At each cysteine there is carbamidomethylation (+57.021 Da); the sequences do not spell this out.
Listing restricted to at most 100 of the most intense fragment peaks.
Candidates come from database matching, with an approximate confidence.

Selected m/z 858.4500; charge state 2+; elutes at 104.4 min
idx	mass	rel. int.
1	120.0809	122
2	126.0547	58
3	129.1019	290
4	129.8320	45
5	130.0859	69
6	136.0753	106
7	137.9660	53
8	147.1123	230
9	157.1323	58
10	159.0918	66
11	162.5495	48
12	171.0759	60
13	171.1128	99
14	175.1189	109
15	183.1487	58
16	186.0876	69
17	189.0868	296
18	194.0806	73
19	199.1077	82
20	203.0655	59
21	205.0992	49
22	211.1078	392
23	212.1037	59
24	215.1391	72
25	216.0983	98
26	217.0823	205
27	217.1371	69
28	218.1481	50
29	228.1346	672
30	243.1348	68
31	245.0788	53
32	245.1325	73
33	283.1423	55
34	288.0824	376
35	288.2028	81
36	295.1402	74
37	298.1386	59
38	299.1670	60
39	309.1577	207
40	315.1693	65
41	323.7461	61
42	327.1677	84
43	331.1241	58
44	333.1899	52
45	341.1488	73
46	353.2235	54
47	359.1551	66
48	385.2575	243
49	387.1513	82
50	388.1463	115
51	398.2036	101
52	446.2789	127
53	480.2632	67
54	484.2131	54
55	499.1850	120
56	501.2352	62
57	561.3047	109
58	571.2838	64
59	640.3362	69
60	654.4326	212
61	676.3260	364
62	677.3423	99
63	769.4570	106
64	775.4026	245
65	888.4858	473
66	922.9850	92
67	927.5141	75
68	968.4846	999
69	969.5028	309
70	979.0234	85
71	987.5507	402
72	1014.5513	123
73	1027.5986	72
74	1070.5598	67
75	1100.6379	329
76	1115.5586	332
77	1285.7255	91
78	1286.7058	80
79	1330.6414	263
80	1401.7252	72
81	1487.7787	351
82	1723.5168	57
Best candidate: VQSDGQIVLVDDWIK isolated at M+1, 0.85; else something else, 0.15
Chemical formula: C77H123N19O25
Backbone bonds with an ion: 11 of 14
Measured neutral mass: 1714.885 Da (M+1 peak)
Order not fixed by the main ion series: V1-Q2, G5-Q6, W13-I14
Peak labels: 147.1123 [y(1)]; 446.2789 [y(3)]; 561.3047 [y(4)]; 676.3260 [y(5)]; 775.4026 [y(6)]; 888.4858 [y(7)]; 987.5507 [y(8)]; 1100.6379 [y(9)]; 1285.7255 [y(11)]; 1487.7787 [y(13)]; 228.1346 [b(2)]; 315.1693 [b(3)]; 129.1019 [y(1)-H2O]; 130.0859 [y(1)-NH3]; 211.1078 [b(2)-NH3]; 298.1386 [b(3)-NH3]; 331.1241 [internal QSD]; 388.1463 [internal QSDG]; 159.0918 [immonium W]

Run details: The analysed material came from Homo sapiens. Sample details: material: erythroid cells differentiated from umbilical cord blood; fraction: SCX fraction 2; method: label-free, Q Exactive. The proteins had been digested by trypsin. Peptide fragmentation: HCD.